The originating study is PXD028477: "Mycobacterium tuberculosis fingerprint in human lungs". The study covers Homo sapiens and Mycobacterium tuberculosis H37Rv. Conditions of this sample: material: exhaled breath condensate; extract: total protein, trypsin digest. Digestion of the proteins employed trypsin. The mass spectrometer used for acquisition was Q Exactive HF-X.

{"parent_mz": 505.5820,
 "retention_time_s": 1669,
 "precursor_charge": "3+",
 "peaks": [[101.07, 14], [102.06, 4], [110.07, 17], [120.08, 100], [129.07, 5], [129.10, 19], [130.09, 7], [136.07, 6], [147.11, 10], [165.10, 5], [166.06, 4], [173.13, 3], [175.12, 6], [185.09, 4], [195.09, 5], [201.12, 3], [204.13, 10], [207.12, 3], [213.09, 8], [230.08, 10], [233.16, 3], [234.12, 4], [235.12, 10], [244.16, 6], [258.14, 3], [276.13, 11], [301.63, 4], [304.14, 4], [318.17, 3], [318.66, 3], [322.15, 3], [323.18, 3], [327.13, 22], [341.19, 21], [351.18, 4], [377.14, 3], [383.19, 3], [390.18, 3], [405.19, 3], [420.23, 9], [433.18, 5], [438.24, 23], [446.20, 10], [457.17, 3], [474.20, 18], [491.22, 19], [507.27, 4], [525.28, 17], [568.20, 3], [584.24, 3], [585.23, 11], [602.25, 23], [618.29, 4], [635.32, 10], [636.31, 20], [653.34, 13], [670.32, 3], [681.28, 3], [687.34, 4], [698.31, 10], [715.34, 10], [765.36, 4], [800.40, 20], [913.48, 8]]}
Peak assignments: y1 +K = 147.11; y2 +G = 204.13; y3 +H = 341.19; y4 +P = 438.24; y5 +S = 525.28; y6 +Q = 653.34; y7 +F = 800.40; y8 +L = 913.48; b2 +PD = 213.09; b3 +N = 327.13; b4 +F = 474.20; b5 +Q = 602.25; b6 +L = 715.34; y1-H2O = 129.10; y1-NH3 = 130.09; y3-H2O = 323.18; y4-H2O = 420.23; y5-H2O = 507.27; y6-H2O = 635.32; y6-NH3 = 636.31; y6-H2O^2 = 318.17; y6-NH3^2 = 318.66; b4-NH3 = 457.17; b5-H2O = 584.24; b5-NH3 = 585.23; b6-NH3 = 698.31; a2 = 185.09; a4 = 446.20; a6 = 687.34; internal-HG = 195.09; internal-PH-CO = 207.12; internal-DN = 230.08; internal-PH = 235.12; internal-FQ = 276.13; internal-SPH-H2O = 304.14; internal-SPH = 322.15; internal-DNF = 377.14; internal-NFQ = 390.18; imm. Q = 101.07; imm. H = 110.07; imm. F = 120.08
Call: PDNFQLFQSPHGK
Reliability: very strong, 99%
Chemical formula: C69H99N19O20
Calculated monoisotopic mass: 1513.7314 Da
Cleavages seen: 11 of 12
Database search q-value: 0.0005
Source protein: Serotransferrin (TF, Q29443)
Observed mass: 1513.724 Da
Order not shown by the fragments: P1-D2